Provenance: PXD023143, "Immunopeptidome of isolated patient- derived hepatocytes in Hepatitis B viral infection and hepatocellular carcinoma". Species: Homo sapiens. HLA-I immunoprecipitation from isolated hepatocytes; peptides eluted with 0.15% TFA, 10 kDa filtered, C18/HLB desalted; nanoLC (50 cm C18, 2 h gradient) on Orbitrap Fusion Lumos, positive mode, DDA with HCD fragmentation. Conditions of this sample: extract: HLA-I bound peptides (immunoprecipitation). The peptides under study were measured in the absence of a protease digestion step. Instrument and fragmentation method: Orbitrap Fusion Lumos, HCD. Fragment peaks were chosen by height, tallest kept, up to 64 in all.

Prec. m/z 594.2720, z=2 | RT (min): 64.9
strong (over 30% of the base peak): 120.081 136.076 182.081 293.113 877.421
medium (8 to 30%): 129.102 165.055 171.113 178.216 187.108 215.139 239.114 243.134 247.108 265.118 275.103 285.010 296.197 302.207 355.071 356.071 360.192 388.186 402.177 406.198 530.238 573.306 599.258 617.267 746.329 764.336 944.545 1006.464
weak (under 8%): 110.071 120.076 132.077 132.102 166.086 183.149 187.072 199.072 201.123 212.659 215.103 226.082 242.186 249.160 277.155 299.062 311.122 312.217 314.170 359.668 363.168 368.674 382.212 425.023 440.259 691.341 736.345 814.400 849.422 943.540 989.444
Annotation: 182.081 [y1 +Y]; 311.122 [y2 +E]; 239.114 [b2 +TH]; 402.177 [b3 +Y]; 530.238 [b4 +Q]; 617.267 [b5 +S]; 764.336 [b6 +F]; 877.421 [b7 +L]; 1006.464 [b8 +E]; 293.113 [y2-H2O]; 406.198 [y3-H2O]; 599.258 [b5-H2O]; 746.329 [b6-H2O]; 989.444 [b8-NH3]; 736.345 [a6]; 849.422 [a7]; 215.139 [int LE-CO]; 243.134 [int LE]; 363.168 [int QSF]; 110.071 [imm H]; 120.081 [imm F]; 136.076 [imm Y]
Matches:
1) THYQSFLEY (99%)
PTMs: none | Calculated mass: 1186.5295 Da | Error: -0.0 ppm | Matched intensity: 55% | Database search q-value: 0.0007 | Protein: Catechol O-methyltransferase (COMT, P21964) | Location: 242-250 | Organism: Homo sapiens